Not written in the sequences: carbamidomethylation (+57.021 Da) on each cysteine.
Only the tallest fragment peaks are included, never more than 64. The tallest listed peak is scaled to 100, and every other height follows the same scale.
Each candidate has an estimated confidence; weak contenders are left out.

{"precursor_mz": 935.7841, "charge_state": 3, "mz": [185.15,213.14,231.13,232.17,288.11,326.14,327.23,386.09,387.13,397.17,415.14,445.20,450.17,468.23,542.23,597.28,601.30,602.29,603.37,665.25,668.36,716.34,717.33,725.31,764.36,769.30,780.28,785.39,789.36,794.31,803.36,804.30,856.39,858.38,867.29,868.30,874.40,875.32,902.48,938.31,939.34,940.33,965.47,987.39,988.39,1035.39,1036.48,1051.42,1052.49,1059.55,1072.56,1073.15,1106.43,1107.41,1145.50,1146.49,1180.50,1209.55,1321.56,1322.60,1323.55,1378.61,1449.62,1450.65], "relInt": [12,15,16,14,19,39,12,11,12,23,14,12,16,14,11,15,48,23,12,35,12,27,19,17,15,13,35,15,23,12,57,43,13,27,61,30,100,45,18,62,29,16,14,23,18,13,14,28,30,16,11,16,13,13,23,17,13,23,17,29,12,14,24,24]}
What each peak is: 450.17 y4, 665.25 y6, 780.28 y7, 867.29 y8, 938.31 y9, 1051.42 y10, 1209.55 y12, 231.13 b2, 415.14 b4, 1321.56 b12, 1378.61 b13, 1449.62 b14, 725.31 b14++, 326.14 b3-H2O, 397.17 b4-H2O, 468.23 b5-H2O, 597.28 b6-H2O, 716.34 b14-H2O++, 387.13 a4, 1180.50 a11, 868.30 y8 iso1, 939.34 y9 iso1, 1450.65 b14 iso1
Candidate peptides: {"ETIAAEDILHDLGAFSAIASDSQAM[Oxidation]GR": "confident, 99%"}
Elemental formula: C118H189N33O44S
Share of listed intensity explained: 40%
Cleavages seen: 12 of 26
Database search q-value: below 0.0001
Protein match: Urease subunit alpha (ureC, Q117Z3)
Residues: 342-368
Species: Trichodesmium erythraeum

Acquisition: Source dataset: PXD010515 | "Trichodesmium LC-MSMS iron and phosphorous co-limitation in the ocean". The material is from Trichodesmium erythraeum IMS101. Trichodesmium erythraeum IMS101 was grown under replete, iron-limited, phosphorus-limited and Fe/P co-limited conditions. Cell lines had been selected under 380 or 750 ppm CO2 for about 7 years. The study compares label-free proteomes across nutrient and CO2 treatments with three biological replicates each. Sample conditions: strain: IMS101. The proteins had been digested by trypsin. The instrument in this experiment was Orbitrap Fusion. Fragment tolerance: 0.5 m/z.